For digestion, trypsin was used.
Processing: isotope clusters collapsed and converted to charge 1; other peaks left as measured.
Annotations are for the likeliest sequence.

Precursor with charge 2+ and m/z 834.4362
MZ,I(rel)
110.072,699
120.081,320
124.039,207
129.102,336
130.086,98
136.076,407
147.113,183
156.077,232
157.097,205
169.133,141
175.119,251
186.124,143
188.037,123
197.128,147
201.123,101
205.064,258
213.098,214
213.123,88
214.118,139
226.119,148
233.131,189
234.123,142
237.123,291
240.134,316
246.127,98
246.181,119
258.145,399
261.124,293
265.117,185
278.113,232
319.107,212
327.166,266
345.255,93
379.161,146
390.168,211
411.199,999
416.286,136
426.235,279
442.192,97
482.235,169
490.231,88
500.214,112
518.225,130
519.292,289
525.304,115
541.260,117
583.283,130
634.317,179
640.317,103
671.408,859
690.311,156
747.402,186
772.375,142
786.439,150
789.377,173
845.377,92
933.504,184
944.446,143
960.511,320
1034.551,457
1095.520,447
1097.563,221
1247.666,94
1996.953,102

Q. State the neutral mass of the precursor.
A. Subtract 1.00728 from the m/z and multiply the result by 2: 1666.858 Da.

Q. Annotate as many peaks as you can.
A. y1+ (147.113), y2+ (246.181), y4+ (416.286), y7+ (671.408), y8+ (786.439), y9+ (933.504), y10+ (1034.551), y12+ (1247.666), b2+ (157.097), b3+ (258.145), b6+ (634.317), y1-NH3+ (130.086), b3-H2O+ (240.134), b5-NH3+ (518.225), a2+ (129.102), PSAA internal (327.166), TYN internal (379.161), PSAAV internal (426.235), PSAAVV internal (525.304), imm(F) (120.081), imm(Y) (136.076)

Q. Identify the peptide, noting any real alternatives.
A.
* GVTYNVTFDPSAAVVK: 99%

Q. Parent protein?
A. Phosphoribosylformylglycinamidine synthase (LOC118281765, A0A9R0E1J0, Spodoptera frugiperda), residues 1048 to 1063; it is shared, with other genes numbering 1.